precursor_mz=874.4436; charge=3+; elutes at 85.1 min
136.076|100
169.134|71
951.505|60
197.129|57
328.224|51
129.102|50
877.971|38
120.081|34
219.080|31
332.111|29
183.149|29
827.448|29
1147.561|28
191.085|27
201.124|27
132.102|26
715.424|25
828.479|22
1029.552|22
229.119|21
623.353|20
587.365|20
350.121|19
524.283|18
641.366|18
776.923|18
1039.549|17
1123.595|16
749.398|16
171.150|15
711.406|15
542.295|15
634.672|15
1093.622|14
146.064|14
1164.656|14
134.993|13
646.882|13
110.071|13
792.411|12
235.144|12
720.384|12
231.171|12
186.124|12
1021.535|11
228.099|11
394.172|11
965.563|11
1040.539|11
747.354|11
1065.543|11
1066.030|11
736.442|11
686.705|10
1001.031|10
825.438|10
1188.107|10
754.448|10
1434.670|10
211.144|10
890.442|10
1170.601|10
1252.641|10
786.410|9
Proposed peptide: MSMVANLLYEKRFGPYYTEPVI 0.90
Modifications: none
Chemical formula: C122H185N27O33S2
Precursor error: +0.8 ppm
Matched intensity: 28%
Bond coverage: 7 of 21
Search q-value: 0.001
Protein: Proteasome subunit beta type-3 (PSMB3, P49720)
Precursor neutral mass: 2620.309 Da
Labelled peaks: 120.081 (F immonium) | 132.102 (y1+) | 136.076 (Y immonium) | 191.085 (a2+) | 219.080 (b2+) | 231.171 (y2+) | 328.224 (y3+) | 332.111 (b3-H2O+) | 350.121 (b3+) | 747.354 (b7+) | 792.411 (b13++) | 1147.561 (b19++)

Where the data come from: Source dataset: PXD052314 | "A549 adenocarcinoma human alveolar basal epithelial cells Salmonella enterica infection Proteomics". Species in the dataset: Escherichia coli and Homo sapiens. The study asks whether proteasome-derived peptides act as antimicrobial defense peptides and how proteasome composition changes during bacterial infection. A549 lung epithelial cells were infected with Salmonella enterica for 1 or 4 hours in triplicate and analysed by whole-cell shotgun proteomics, peptidomics of proteasome-derived peptides (MAPP) and proteasome pull-down proteomics. Sample details: strain: A549; material: cells. The samples were not digested with a protease. Instrument and fragmentation method: Orbitrap Exploris 480, HCD.